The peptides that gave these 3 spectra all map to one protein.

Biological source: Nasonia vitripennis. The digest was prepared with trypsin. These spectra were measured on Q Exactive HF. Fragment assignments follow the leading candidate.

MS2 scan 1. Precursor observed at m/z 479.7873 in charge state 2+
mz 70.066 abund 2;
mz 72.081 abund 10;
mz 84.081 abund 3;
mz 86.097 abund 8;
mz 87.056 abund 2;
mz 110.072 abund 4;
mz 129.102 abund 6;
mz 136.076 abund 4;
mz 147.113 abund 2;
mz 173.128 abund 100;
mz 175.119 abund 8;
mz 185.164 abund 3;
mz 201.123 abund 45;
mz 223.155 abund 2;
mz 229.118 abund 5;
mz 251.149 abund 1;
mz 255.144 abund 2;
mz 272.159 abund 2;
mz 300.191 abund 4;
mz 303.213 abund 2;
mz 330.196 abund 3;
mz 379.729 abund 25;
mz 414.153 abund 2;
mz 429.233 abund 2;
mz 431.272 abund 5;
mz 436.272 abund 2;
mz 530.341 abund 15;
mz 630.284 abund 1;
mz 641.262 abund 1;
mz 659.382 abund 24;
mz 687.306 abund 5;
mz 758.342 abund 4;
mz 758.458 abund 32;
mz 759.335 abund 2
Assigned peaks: y1 at 175.119 | y2 at 303.213 | y3 at 431.272 | y4 at 530.341 | y5 at 659.382 | y5^2 at 330.196 | y6 at 758.458 | y6^2 at 379.729 | y7^2 at 436.272 | b2 at 201.123 | b3 at 300.191 | b4 at 429.233 | a2 at 173.128 | internal-VE at 229.118 | immonium V at 72.081 | immonium K-NH3 at 84.081 | immonium L/I at 86.097
Best candidate: SIVEVQKR - almost certain

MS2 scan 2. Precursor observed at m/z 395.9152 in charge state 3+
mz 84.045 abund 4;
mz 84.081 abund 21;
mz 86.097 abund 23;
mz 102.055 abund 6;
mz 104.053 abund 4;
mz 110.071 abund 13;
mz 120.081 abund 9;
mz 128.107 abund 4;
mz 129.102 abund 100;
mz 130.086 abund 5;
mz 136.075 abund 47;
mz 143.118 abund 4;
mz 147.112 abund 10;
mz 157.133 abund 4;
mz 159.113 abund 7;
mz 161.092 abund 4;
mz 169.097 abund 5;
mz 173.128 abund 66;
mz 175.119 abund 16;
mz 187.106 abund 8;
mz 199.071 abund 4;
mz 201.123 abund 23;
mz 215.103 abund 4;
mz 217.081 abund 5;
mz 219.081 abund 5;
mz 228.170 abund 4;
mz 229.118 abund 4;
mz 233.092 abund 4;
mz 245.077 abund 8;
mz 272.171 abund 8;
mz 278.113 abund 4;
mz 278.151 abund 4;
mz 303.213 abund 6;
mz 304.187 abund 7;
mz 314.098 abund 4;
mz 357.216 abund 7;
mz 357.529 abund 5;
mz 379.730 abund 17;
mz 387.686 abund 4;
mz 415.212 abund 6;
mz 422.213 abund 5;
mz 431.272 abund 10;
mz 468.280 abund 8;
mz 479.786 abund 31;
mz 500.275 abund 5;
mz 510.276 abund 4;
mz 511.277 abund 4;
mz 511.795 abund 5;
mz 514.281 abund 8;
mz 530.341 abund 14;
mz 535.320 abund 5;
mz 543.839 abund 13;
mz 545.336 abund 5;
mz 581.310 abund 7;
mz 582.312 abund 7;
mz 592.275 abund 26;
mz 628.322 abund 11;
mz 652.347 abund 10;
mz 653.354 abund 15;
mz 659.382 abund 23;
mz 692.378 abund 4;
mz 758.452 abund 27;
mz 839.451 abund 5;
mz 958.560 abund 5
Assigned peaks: y1 at 175.119 | y2 at 303.213 | y3 at 431.272 | y4 at 530.341 | y5 at 659.382 | y6 at 758.452 | y6^2 at 379.730 | y8 at 958.560 | y8^2 at 479.786 | y9^2 at 543.839 | b2 at 228.170 | y9-NH3^2 at 535.320 | immonium E-H2O at 84.045 | immonium K-NH3 at 84.081 | immonium L/I at 86.097 | immonium E at 102.055
Best candidate: VKSIVEVQKR - almost certain

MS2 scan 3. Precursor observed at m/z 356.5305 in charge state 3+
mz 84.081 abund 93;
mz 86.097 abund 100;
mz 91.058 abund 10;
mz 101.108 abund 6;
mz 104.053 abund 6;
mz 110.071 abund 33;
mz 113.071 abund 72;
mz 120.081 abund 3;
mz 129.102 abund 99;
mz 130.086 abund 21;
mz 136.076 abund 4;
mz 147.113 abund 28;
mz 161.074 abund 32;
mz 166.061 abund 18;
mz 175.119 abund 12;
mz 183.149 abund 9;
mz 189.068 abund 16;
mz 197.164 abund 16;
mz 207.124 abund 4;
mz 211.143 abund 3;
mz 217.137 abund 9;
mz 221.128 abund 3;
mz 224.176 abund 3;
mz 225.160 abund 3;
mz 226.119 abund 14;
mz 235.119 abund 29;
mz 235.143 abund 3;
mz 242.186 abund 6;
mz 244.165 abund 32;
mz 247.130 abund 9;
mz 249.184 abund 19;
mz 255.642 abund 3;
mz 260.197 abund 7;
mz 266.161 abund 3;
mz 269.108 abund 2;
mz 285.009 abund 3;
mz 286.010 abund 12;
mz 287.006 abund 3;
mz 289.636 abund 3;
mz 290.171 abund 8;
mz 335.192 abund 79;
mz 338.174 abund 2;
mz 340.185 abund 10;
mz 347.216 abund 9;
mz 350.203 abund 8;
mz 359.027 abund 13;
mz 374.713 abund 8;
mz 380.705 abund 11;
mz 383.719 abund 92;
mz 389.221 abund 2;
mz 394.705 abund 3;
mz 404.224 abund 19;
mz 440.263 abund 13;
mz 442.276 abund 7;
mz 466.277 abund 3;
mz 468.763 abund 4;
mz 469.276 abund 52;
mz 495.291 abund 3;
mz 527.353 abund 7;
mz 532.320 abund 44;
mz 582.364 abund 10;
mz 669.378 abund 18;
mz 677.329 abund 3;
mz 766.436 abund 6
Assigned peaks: y1 at 175.119 | y3 at 404.224 | y4 at 532.320 | y5 at 669.378 | y5^2 at 335.192 | y6 at 766.436 | y6^2 at 383.719 | y7^2 at 440.263 | b2 at 189.068 | y6-H2O^2 at 374.713 | a2 at 161.074 | internal-IP-CO at 183.149 | internal-PH-CO at 207.124 | internal-IP at 211.143 | internal-PH at 235.119 | internal-HK at 266.161 | immonium K-NH3 at 84.081 | immonium L/I at 86.097 | immonium K at 101.108 | immonium M at 104.053 | immonium H at 110.071
Best candidate: GMIPHKTQR - almost certain

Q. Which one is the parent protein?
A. Large ribosomal subunit protein uL13 (100118263, A0A7M7LRT6).

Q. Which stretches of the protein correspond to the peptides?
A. GMIPHKTQR (88-96), VKSIVEVQKR (164-173), SIVEVQKR (166-173).

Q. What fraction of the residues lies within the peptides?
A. That is 19 of 204 residues, so 9%.